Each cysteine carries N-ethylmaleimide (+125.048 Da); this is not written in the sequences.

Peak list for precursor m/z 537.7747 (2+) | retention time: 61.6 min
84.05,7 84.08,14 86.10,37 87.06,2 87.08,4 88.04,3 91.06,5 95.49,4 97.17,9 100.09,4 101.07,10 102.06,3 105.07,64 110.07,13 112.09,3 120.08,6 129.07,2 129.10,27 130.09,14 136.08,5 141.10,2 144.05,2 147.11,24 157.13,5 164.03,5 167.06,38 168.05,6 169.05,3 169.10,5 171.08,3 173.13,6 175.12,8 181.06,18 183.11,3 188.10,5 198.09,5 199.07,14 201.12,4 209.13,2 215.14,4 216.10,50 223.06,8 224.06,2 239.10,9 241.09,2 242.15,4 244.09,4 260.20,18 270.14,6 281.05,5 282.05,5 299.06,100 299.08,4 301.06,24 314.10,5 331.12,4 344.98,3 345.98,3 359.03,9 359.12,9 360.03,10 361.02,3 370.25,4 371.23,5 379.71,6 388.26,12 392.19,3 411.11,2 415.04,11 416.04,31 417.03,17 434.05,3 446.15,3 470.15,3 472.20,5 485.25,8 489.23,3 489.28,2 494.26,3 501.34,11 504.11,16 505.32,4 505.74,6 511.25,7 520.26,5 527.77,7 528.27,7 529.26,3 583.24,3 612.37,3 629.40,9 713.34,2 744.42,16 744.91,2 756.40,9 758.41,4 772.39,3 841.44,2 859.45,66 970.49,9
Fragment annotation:
| m/z | ion |
|---|---|
| 147.11 | y1 |
| 260.20 | y2 |
| 388.26 | y3 |
| 501.34 | y4 |
| 629.40 | y5 |
| 744.42 | y6 |
| 859.45 | y7 |
| 494.26 | y8++ |
| 216.10 | b2 |
| 331.12 | b3 |
| 446.15 | b4 |
| 129.10 | y1-H2O |
| 130.09 | y1-NH3 |
| 370.25 | y3-H2O |
| 371.23 | y3-NH3 |
| 612.37 | y5-NH3 |
| 841.44 | y7-H2O |
| 970.49 | y8-NH3 |
| 485.25 | y8-H2O++ |
| 198.09 | b2-H2O |
| 199.07 | b2-NH3 |
| 314.10 | b3-NH3 |
| 188.10 | a2 |
| 529.26 | precursor-NH3++ |
| 359.12 | int QDD |
| 472.20 | int DDQL |
| 84.05 | Q-NH3 immonium |
| 84.08 | K-NH3 immonium |
| 86.10 | L/I immonium |
| 88.04 | D immonium |
| 101.07 | Q immonium |
Candidate peptides:
* SQDDQLQLK: 99%
Modified residues: none
Molecular formula: C44H75N13O18
Monoisotopic mass: 1073.5353 Da
Mass error: -0.4 ppm
Matched intensity: 40%
Backbone bonds with an ion: 8 of 8
Protein match: RE72291p (GM130, Q8IGK8)
Species: Drosophila melanogaster
Neutral mass: 1073.535 Da

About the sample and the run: Organism: Drosophila melanogaster. Sample conditions: strain: S2R+; material: cells; genotype: control knockdown (lacZ dsRNA). The digestion used trypsin. Peptides were fragmented with HCD and the spectra were recorded on Q Exactive Plus.